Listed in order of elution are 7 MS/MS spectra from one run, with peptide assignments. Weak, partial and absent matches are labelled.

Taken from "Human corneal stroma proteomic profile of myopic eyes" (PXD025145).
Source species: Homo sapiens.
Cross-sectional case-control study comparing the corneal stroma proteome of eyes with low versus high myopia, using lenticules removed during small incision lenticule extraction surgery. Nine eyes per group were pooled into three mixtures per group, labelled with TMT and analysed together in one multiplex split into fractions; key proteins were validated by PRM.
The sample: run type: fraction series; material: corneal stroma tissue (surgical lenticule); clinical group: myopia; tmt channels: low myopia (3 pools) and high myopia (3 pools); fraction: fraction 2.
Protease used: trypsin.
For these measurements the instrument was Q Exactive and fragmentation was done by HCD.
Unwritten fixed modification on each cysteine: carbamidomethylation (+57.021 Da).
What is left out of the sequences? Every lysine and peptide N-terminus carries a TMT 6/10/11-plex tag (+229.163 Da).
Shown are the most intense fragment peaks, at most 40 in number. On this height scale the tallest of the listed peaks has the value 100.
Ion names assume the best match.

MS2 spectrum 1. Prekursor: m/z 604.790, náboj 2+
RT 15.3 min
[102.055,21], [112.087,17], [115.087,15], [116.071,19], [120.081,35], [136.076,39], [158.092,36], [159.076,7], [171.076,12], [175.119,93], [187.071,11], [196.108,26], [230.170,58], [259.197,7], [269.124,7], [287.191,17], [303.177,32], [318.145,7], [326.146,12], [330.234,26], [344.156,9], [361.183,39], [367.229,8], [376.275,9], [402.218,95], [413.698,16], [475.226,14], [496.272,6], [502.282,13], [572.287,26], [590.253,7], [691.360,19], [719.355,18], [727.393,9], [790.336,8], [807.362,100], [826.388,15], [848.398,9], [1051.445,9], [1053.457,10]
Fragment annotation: 807.362 = y7, 402.218 = b2, 175.119 = y1, 230.170 = intact tag, 361.183 = y3, 158.092 = y1-NH3, 120.081 = immonium F, 572.287 = b4, 102.055 = immonium E, 691.360 = a5, 719.355 = b5, 112.087 = immonium R-NH3, 287.191 = b1, 171.076 = P(ox)G internal, 187.071 = EG internal, 344.156 = y3-NH3, 848.398 = b6, 790.336 = y7-NH3, 318.145 = P(ox)GF internal, 259.197 = a1, 159.076 = EG-CO internal
Proposed peptides:
* GDP(ox)GFEGER | 75%

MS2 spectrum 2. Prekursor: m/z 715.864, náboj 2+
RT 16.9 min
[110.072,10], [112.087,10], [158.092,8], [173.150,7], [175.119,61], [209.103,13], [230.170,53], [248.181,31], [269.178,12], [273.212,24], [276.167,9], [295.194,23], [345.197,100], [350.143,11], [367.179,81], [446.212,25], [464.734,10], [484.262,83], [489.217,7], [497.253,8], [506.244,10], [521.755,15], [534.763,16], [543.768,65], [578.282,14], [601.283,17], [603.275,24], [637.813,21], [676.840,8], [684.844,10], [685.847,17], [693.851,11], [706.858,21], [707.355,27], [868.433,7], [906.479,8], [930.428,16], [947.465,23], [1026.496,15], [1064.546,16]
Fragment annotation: 484.262 = y4, 367.179 = b1, 175.119 = y1, 230.170 = intact tag, 707.355 = precursor-NH3 2+, 947.465 = b7, 706.858 = precursor-H2O 2+, 1064.546 = y10, 578.282 = b9 2+, 112.087 = immonium R-NH3, 110.072 = immonium H, 276.167 = y2, 497.253 = a3, 906.479 = y8, 158.092 = y1-NH3
Proposed peptides:
* DGTPPIDAHTR with a sodium ion in place of a proton (+21.982 Da); the site is not settled | 90%
Source protein: Transforming growth factor-beta-induced protein ig-h3 (TGFBI, Q15582); Position in protein: 422-432

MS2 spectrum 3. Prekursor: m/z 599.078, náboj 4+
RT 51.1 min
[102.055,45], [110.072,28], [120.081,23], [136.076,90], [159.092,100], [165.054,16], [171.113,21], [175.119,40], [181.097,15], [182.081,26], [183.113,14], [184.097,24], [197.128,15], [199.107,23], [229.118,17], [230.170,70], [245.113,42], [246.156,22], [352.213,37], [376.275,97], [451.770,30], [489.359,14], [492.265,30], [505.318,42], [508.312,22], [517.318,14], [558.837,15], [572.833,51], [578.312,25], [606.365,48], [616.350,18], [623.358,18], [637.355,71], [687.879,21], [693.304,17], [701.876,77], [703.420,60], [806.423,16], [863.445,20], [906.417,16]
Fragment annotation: 159.092 = immonium W, 376.275 = y1, 701.876 = b8 2+, 637.355 = b7 2+, 230.170 = intact tag, 703.420 = y4, 572.833 = b6 2+, 606.365 = y3, 102.055 = immonium E, 505.318 = y2, 352.213 = y4 2+, 451.770 = b4 2+, 199.107 = TP internal, 508.312 = b5 2+, 171.113 = TP-CO internal, 181.097 = TP-H2O internal
Proposed peptides:
* KGEELEEEWTPTEK selected as M+1 | 99%
Modified residues: only the fixed ones; Backbone bonds with an ion: 9 of 13; Source protein: Adipocyte enhancer-binding protein 1 (AEBP1, Q8IUX7); Position in protein: 369-382

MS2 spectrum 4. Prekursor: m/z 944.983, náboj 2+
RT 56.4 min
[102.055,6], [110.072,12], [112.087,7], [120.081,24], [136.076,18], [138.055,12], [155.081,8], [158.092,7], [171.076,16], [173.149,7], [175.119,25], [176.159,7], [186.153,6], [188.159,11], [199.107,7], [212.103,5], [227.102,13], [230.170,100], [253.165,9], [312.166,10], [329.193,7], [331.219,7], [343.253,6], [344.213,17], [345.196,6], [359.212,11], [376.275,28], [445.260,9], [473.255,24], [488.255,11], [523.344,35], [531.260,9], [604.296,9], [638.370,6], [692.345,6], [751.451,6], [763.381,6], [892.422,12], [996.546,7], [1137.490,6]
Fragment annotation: 230.170 = intact tag, 523.344 = y2, 376.275 = y1, 473.255 = b2, 120.081 = immonium F, 344.213 = b1, 445.260 = a2, 604.296 = b3, 751.451 = y4, 102.055 = immonium E, 1137.490 = b8, 638.370 = y3
Proposed peptides:
* NEMTTTDDLDFK selected as M+1 | 90%
Modified residues: only the fixed ones; Backbone bonds with an ion: 7 of 11; Source protein: Inactive carboxypeptidase-like protein X2 (CPXM2, Q8N436); Position in protein: 306-317

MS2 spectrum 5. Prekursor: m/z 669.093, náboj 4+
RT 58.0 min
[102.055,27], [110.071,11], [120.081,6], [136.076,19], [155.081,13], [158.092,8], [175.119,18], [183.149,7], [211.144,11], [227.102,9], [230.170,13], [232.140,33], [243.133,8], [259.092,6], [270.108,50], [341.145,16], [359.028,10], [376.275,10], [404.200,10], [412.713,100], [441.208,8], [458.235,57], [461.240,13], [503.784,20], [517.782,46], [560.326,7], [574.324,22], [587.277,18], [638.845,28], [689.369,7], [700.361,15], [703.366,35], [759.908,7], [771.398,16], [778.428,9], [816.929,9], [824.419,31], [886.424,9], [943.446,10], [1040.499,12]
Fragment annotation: 412.713 = b5 2+, 458.235 = y4, 270.108 = GDP internal, 517.782 = b7 2+, 703.366 = b10 2+, 232.140 = y2, 824.419 = b5, 638.845 = b9 2+, 102.055 = immonium E, 574.324 = b8 2+, 175.119 = y1, 587.277 = y5, 771.398 = y7, 341.145 = PGDA internal, 700.361 = y6, 155.081 = PG internal, 461.240 = b6 2+, 230.170 = intact tag, 1040.499 = y10, 211.144 = PL internal, 110.071 = immonium H, 404.200 = b5-NH3 2+, 943.446 = y9, 886.424 = y8, 816.929 = b12 2+, 227.102 = EP internal, 441.208 = y4-NH3, 243.133 = IE internal, 158.092 = y1-NH3, 183.149 = PL-CO internal, 759.908 = b11 2+, 259.092 = EE internal
Proposed peptides:
* REHGDPLIEELNPGDALEPEGR selected as M+1 | 99%
Modified residues: only the fixed ones; Backbone bonds with an ion: 16 of 21; Source protein: Cartilage acidic protein 1 (CRTAC1, Q9NQ79); Position in protein: 382-403

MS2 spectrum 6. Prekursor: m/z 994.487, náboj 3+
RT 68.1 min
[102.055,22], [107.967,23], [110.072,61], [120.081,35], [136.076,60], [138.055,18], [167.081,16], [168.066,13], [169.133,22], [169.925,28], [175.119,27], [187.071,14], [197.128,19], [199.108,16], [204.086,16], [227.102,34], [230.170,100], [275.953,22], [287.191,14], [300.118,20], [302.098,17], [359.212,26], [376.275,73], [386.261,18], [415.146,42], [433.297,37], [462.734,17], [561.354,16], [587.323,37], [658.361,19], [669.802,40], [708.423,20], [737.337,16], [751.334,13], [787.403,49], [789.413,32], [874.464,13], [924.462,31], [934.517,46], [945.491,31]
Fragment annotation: 230.170 = intact tag, 376.275 = y1, 110.072 = immonium H, 136.076 = immonium Y, 787.403 = b5, 934.517 = y6, 415.146 = PSDD internal, 669.802 = b10 2+, 587.323 = b3, 433.297 = y2, 120.081 = immonium F, 227.102 = EP internal, 924.462 = b6, 359.212 = b1, 102.055 = immonium E, 169.133 = PV-CO internal, 708.423 = y4, 300.118 = PSD internal, 658.361 = b4, 197.128 = PV internal, 462.734 = b6 2+, 561.354 = y3, 199.108 = EP-CO internal, 187.071 = DA internal, 751.334 = b11 2+
Proposed peptides:
* EIDAEHPSDDYFEPVAPEFQGK selected as M+3 | 99%
Modified residues: only the fixed ones; Backbone bonds with an ion: 12 of 21; Source protein: ATP-binding cassette sub-family A member 6 (ABCA6, Q8N139); Position in protein: 454-475

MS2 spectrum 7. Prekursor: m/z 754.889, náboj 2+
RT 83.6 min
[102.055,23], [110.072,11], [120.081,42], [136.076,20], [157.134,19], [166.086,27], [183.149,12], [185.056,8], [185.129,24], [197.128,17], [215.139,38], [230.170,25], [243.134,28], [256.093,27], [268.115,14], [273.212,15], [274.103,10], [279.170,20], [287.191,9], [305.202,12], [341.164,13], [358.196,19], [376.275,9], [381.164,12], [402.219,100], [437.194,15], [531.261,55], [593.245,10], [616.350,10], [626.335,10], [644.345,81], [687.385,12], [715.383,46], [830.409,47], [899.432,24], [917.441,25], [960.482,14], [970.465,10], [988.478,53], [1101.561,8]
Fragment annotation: 402.219 = b2, 644.345 = b4, 531.261 = b3, 988.478 = b8, 830.409 = b6, 715.383 = b5, 120.081 = immonium F, 215.139 = EL-CO internal, 243.134 = EL internal, 256.093 = ADS-H2O internal, 166.086 = y1, 230.170 = intact tag, 917.441 = b7, 899.432 = b7-H2O, 185.129 = LA internal, 102.055 = immonium E, 279.170 = y2, 157.134 = LA-CO internal, 960.482 = a8, 687.385 = a5, 626.335 = b4-H2O, 616.350 = a4, 274.103 = ADS internal, 970.465 = b8-H2O, 287.191 = b1, 1101.561 = b9
Proposed peptides:
* GDELADSALEIF | 99%
Modified residues: only the fixed ones; Backbone bonds with an ion: 11 of 11; Source protein: Transforming growth factor-beta-induced protein ig-h3 (TGFBI, Q15582); Position in protein: 643-654